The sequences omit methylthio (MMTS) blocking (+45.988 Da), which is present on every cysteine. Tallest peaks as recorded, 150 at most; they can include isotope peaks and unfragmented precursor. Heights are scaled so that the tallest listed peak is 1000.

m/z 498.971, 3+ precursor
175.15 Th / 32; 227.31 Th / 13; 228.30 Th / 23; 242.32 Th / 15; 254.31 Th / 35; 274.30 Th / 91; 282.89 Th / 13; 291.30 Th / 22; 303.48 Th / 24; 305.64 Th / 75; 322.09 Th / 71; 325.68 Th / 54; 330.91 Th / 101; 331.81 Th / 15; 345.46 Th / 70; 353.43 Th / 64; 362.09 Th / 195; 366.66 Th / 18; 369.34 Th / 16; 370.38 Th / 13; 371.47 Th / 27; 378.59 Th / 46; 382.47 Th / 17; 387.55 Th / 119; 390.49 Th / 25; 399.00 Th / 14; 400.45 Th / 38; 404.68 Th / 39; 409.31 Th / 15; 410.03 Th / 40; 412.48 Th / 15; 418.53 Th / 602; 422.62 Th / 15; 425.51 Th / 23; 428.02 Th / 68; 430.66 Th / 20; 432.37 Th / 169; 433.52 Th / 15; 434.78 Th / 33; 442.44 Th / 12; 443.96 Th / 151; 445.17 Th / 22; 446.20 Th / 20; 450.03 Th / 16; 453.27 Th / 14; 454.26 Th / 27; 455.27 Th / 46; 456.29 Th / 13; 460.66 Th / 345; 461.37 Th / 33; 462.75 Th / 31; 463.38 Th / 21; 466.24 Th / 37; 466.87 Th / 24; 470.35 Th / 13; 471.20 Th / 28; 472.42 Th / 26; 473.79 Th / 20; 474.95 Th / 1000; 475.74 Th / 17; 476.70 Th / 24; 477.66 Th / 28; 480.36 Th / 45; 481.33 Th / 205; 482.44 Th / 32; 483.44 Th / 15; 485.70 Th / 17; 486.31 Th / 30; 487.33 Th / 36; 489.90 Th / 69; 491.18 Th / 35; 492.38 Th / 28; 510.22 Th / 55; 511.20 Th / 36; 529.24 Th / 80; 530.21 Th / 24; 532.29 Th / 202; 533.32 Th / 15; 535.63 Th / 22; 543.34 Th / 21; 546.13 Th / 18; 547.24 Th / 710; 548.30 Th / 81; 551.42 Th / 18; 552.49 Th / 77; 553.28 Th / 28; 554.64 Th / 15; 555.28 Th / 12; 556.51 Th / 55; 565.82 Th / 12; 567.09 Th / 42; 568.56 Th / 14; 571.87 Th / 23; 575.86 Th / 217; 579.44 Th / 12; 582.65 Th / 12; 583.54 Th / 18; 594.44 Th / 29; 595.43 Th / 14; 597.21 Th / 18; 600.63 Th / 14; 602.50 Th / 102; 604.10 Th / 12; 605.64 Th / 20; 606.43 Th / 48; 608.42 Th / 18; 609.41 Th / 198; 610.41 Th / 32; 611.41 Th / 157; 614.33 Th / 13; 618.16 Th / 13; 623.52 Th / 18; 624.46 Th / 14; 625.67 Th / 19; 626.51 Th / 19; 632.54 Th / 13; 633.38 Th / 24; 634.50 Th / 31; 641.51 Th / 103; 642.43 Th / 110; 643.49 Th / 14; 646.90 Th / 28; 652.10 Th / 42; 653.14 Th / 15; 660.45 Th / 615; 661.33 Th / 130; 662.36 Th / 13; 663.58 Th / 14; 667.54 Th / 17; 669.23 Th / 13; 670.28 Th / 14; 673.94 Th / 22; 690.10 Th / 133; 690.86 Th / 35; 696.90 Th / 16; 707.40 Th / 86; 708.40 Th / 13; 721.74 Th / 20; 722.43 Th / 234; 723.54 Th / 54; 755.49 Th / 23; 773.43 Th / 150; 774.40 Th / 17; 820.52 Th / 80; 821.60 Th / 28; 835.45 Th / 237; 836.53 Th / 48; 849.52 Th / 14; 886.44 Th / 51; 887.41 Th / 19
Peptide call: KVPNAVLILDSAVR
Confidence: 99%
Mods: none
Molecular formula: C67H119N19O19
Residues whose order the peaks leave open: K1-V2, P3-A5
Peak annotations: 175.15 y1+, 228.30 b2+, 274.30 y2+ or y5++, 330.91 y6++, 362.09 b7++, 387.55 y7++, 418.53 b8++, 432.37 y4+, 433.52 y4+ M+1, 443.96 y8++, 474.95 b9++, 510.22 b5+, 532.29 b10++, 547.24 y5+, 548.30 y5+ M+1, 575.86 b11++, 602.50 b12-H2O++, 609.41 b6+, 610.41 b6+ M+1, 611.41 b12++, 642.43 y6-H2O+, 643.49 y6-H2O+ M+1, 660.45 y6+, 661.33 y6+ M+1, 722.43 b7+, 723.54 b7+ M+1, 773.43 y7+, 774.40 y7+ M+1, 835.45 b8+, 836.53 b8+ M+1

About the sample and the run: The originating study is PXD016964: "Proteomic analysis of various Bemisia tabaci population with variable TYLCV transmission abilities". Source species: Bemisia tabaci. Conditions of this sample: material: whole adult insects; medium: cotton seedlings. The sample was digested using trypsin. The instrument was LTQ Orbitrap Velos. Fragment masses are of low resolution, good to about 0.5 m/z.